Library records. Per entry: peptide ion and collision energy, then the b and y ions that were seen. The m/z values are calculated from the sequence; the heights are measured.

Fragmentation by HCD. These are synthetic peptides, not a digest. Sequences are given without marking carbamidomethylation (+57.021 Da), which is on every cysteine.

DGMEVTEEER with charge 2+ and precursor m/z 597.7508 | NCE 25
173.056	3	b(2)
175.119	4	y(1)
304.096	27	b(3)
304.162	5	y(2)
332.151	1	y(5)++
433.139	34	b(4)
433.204	8	y(3)
446.206	2	y(7)++
511.727	11	y(8)++
532.207	15	b(5)
540.237	1	y(9)++
562.247	16	y(4)
633.255	3	b(6)
663.294	100	y(5)
762.363	68	y(6)
891.405	64	y(7)
1022.446	1	y(8)

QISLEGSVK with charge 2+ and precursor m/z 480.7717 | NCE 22
147.113	9	y(1)
242.150	23	b(2)
246.181	4	y(2)
316.684	4	y(6)++
329.182	1	b(3)
333.213	4	y(3)
360.200	44	y(7)++
390.235	50	y(4)
416.742	2	y(8)++
519.277	68	y(5)
571.309	1	b(5)
632.361	21	y(6)
719.393	100	y(7)
832.477	5	y(8)

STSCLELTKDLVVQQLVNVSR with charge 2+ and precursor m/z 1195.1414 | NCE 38
175.119	29	y(1)
189.087	24	b(2)
262.151	26	y(2)
361.219	14	y(3)
436.150	22	b(4)
475.262	45	y(4)
549.234	15	b(5)
574.331	37	y(5)
678.276	20	b(6)
687.415	35	y(6)
791.360	4	b(7)
815.473	39	y(7)
943.532	73	y(8)
1042.600	100	y(9)
1135.530	30	b(10)
1141.669	62	y(10)
1248.614	11	b(11)
1254.753	91	y(11)
1347.682	4	b(12)
1369.780	82	y(12)
1497.875	52	y(13)
1598.922	48	y(14)
1712.006	17	y(15)
1841.049	5	y(16)

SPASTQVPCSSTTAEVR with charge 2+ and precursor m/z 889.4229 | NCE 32
175.119	2	y(1)
185.092	5	b(2)
256.129	8	b(3)
274.187	4	y(2)
343.161	5	b(4)
403.230	1	y(3)
444.209	2	b(5)
474.267	1	y(4)
554.259	11	y(10)++
572.267	9	b(6)
575.315	1	y(5)
603.793	1	y(11)++
671.336	8	b(7)
676.362	1	y(6)
763.394	2	y(7)
845.907	1	y(16)++
850.427	2	y(8)
1010.457	3	y(9)
1107.510	100	y(10)
1206.578	14	y(11)
1334.637	6	y(12)
1435.685	5	y(13)
1522.717	3	y(14)
1593.754	2	y(15)

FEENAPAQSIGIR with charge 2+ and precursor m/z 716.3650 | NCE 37
175.119	17	y(1)
277.118	24	b(2)
288.203	4	y(2)
345.224	10	y(3)
406.161	5	b(3)
421.248	6	y(8)++
456.767	1	y(9)++
458.309	5	y(4)
545.341	12	y(5)
591.241	4	b(5)
673.399	9	y(6)
744.436	12	y(7)
841.489	100	y(8)
912.526	15	y(9)
1026.569	14	y(10)
1155.612	11	y(11)
1284.654	1	y(12)

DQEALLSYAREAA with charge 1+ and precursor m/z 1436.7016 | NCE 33
244.093	9	b(2)
290.135	1	y(3)
373.135	13	b(3)
444.173	42	b(4)
446.236	9	y(4)
517.273	9	y(5)
557.257	30	b(5)
670.341	12	b(6)
680.336	8	y(6)
757.373	7	b(7)
767.368	9	y(7)
880.452	6	y(8)
920.436	2	b(8)
991.473	3	b(9)
993.536	6	y(9)
1064.573	37	y(10)
1147.574	12	b(10)
1193.616	3	y(11)
1276.617	8	b(11)
1321.675	100	y(12)
1347.654	5	b(12)